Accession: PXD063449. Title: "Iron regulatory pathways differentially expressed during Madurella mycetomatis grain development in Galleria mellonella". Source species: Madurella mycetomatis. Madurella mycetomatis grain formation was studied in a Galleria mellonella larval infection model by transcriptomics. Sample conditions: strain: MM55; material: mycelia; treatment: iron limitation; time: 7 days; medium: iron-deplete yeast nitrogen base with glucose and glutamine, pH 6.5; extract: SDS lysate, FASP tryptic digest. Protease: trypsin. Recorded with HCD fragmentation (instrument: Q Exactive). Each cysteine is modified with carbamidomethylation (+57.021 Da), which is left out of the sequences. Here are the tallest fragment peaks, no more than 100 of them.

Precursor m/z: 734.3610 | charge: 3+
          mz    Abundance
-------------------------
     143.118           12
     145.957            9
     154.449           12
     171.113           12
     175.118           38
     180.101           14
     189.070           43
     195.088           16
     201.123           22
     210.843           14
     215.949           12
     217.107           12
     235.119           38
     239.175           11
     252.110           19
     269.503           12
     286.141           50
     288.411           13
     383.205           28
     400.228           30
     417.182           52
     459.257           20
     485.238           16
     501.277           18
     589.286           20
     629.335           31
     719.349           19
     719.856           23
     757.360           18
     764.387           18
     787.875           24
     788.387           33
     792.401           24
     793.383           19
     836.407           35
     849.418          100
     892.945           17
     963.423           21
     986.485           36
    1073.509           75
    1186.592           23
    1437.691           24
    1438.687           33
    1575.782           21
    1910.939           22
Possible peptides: {"MGLDLPHGGHLSHGYQTPQR": "99%"}
Theoretical neutral mass: 2200.0596 Da | Error: +0.7 ppm | Explained intensity: 76% | Backbone bonds with an ion: 14 of 19 | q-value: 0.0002 | Organism: Madurella mycetomatis | Precursor neutral mass: 2200.061 Da | Termini: one end was not made by the enzyme | Residues whose order the peaks leave open: M1-G2, L3-D4, G8-H10, P18-Q19
Annotation: int GL-CO 143.12; int GL 171.11; y1 175.12; b2 189.07; int HG 195.09; int LS 201.12; int PH 235.12; int HGG 252.11; int GLD 286.14; y3-NH3 383.21; y3 400.23; b4 417.18; y8-NH3++ 485.24; y4 501.28; y5 629.34; y13++ 719.35; y13++ isotope 719.86; b7 764.39; y14++ 787.88; y6 792.40; y15++ 836.41; y7 849.42; y16++ 892.95; y8 986.49; y9 1073.51; y10 1186.59; y13 1437.69; y13 isotope 1438.69